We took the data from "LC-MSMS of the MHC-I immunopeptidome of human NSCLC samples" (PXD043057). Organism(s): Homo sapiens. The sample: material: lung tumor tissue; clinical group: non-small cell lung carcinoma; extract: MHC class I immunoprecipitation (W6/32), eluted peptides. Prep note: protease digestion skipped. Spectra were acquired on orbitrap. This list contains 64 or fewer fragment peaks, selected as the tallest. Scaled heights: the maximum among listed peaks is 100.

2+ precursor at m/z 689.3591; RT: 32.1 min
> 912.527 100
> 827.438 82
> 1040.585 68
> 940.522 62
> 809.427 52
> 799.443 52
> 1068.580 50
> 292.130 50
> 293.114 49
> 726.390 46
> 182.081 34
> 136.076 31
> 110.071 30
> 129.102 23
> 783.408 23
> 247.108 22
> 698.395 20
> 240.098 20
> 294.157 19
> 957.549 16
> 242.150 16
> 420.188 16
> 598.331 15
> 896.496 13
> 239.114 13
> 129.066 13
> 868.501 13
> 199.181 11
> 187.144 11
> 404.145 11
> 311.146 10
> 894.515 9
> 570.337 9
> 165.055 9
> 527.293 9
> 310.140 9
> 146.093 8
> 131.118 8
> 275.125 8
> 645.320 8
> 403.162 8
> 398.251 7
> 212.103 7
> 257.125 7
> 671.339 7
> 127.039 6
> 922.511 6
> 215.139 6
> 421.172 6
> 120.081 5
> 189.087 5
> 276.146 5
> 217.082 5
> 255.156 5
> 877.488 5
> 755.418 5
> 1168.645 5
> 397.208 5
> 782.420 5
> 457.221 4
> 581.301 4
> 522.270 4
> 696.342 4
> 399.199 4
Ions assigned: {"182.081": "y1", "310.140": "y2", "242.150": "b2", "398.251": "b3", "527.293": "b4", "598.331": "b5", "726.390": "b6", "827.438": "b7", "940.522": "b8", "1068.580": "b9", "292.130": "y2-H2O", "293.114": "y2-NH3", "420.188": "y3-H2O", "421.172": "y3-NH3", "581.301": "b5-NH3", "809.427": "b7-H2O", "922.511": "b8-H2O", "570.337": "a5", "698.395": "a6", "799.443": "a7", "912.527": "a8", "1040.585": "a9", "136.076": "Imm-Y"}
Call: LQREAQTLQQY - 99%
Elemental formula: C59H96N18O20 | Calculated mass: 1376.7048 Da | Precursor error: -0.9 ppm | Cleavages seen: 9 of 10 | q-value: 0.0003 | Residues whose order the peaks leave open: L1-Q2